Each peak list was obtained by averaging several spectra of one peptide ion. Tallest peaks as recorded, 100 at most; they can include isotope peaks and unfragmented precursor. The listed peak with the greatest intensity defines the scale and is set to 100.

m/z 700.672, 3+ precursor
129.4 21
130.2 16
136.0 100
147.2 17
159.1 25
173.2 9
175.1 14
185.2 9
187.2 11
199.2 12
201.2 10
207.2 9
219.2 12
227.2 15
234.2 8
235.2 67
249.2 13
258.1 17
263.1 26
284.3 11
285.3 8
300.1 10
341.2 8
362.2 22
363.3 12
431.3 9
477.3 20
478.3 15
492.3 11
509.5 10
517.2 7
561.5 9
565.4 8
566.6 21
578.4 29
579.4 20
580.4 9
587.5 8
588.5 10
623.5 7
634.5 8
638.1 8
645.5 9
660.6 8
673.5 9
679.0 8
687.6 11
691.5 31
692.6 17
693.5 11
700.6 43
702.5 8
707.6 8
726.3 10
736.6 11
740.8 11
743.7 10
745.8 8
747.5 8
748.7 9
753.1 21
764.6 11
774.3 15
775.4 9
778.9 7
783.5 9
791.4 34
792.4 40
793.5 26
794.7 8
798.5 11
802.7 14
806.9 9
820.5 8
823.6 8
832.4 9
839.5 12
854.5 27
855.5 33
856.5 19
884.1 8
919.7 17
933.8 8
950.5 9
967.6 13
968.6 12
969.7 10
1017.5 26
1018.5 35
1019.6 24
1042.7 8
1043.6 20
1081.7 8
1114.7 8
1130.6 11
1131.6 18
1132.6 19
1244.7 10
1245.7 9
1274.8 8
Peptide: YVAYVTEC(+57.02)FQGHTLFHK (firm, 99%)
Modified residues: carbamidomethylation on C8; Formula: C98H138N24O26S; Order taken from the database: Y1-V2, T6-E7, G11-H12
Labelled peaks:
136.0 immonium Y
147.2 y1
235.2 a2
263.1 b2
284.3 y2
431.3 y3
578.4 b5-H2O
638.1 y10^2
645.5 y5
753.1 y12^2
778.9 b13^2
802.7 y13^2
839.5 y7
884.1 y14^2
919.7 y15^2
967.6 y8
1114.7 y9
1274.8 y10

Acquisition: Sample: Zea mays. Dissociation method: HCD. Expect fragment mass errors of up to 0.5 m/z.